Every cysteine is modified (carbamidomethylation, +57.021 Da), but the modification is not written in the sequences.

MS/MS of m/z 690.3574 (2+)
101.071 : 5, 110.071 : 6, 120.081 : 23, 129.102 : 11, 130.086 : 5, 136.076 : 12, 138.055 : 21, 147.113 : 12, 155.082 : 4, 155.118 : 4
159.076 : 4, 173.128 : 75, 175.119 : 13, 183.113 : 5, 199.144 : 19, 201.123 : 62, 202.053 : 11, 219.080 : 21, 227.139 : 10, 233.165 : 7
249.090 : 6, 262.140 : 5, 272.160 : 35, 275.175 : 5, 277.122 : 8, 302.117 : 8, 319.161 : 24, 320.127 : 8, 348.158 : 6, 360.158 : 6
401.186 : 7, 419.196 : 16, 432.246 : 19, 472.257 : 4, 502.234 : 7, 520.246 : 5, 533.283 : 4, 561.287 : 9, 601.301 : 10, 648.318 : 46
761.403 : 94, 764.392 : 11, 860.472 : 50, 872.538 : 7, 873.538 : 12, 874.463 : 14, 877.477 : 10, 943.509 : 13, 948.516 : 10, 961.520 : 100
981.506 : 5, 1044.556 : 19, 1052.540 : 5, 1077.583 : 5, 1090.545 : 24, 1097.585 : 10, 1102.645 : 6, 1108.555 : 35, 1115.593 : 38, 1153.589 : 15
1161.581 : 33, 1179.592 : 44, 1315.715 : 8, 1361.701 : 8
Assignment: SLAM[Oxidation]TVLSEIGDK
Est. probability: 99%
Molecular formula: C58H102N14O22S; Calculated monoisotopic mass: 1378.7014 Da; Error: -0.8 ppm; Explained intensity: 75%; Bonds covered: 11 of 12; Precursor neutral mass: 1378.700 Da; Order taken from the database: S1-L2
Fragment annotation:
y9 961.520
y7 761.403
a2 173.128
b2 201.123
y8 860.472
y6 648.318
y11 1179.592
y11-CH4SO 1115.593
b3 272.160
y10 1108.555
y11-H2O 1161.581
y10-H2O 1090.545
y3 319.161
int AM[Oxidation] 219.080
y4 432.246
y10-CH4SO 1044.556
b4 419.196
y9-H2O 943.509
y1 147.113
y1-H2O 129.102
b6-H2O 601.301
y5 561.287
int AM[Oxidation]T 320.127
int AM[Oxidation]T-H2O 302.117
b5-H2O 502.234
b4-H2O 401.186
int M[Oxidation]TV 348.158
int M[Oxidation]T 249.090
b2-H2O 183.113
y2 262.140
b5 520.246
y1-NH3 130.086
y9-H2O(2+) 472.257

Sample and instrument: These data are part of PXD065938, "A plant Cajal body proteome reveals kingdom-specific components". The sample originates from Nicotiana benthamiana. Sample conditions: material: leaf nuclear fractions and isolated Cajal bodies; extract: fluorescence-activated sorted nuclei and particles, crosslink reversed; method: label-free, Orbitrap Exploris 480, top20 HCD; pooled peak list. Protein cleavage by trypsin. Where isotope peaks gave a fragment's charge, it was converted to its singly charged m/z.